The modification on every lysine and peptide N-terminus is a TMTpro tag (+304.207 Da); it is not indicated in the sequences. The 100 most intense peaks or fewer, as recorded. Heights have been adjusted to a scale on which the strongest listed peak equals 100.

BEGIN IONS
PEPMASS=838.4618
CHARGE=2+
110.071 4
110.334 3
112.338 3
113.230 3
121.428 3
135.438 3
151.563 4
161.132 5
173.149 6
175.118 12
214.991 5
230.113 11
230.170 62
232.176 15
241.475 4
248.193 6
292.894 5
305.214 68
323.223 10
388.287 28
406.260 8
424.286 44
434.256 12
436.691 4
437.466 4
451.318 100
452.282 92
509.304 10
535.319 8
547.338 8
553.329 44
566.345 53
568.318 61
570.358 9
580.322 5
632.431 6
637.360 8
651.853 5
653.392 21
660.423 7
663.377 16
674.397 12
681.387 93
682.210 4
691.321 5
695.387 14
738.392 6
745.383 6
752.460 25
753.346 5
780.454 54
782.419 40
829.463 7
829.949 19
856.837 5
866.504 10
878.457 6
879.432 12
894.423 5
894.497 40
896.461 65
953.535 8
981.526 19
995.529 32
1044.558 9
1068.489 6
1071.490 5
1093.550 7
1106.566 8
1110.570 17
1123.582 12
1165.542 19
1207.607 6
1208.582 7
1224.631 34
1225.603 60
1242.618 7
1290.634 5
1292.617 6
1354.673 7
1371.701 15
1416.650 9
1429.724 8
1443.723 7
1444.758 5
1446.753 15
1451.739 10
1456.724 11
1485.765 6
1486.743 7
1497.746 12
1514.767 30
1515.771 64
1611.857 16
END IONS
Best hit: FTQVNSEDK 99%
Calculated mass: 1674.9074 Da | Error: +1.0 ppm | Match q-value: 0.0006 | Taxon: Mus musculus
Ions assigned: 230.113 TQ internal, 305.214 cleaved tag, 424.286 a1+, 451.318 y1+, 452.282 b1+, 535.319 b2-H2O+, 553.329 b2+, 566.345 y2+, 653.392 a3+, 663.377 b3-H2O+, 681.387 b3+, 695.387 y3+, 752.460 a4+, 780.454 b4+, 782.419 y4+, 829.949 precursor-NH3++, 866.504 a5+, 878.457 y5-H2O+, 879.432 y5-NH3+, 894.497 b5+, 896.461 y5+, 953.535 a6+, 981.526 b6+, 995.529 y6+, 1093.550 b7-NH3+, 1106.566 y7-NH3+, 1110.570 b7+, 1123.582 y7+, 1208.582 b8-NH3+, 1224.631 y8+, 1225.603 b8+

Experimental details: The sample was sourced from Mus musculus. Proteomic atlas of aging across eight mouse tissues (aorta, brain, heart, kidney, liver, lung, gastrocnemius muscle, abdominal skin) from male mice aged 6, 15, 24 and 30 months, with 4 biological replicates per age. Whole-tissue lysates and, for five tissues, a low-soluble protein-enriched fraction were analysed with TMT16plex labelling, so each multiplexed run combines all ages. The protease here was trypsin. Note that the instrument was Orbitrap Fusion Lumos.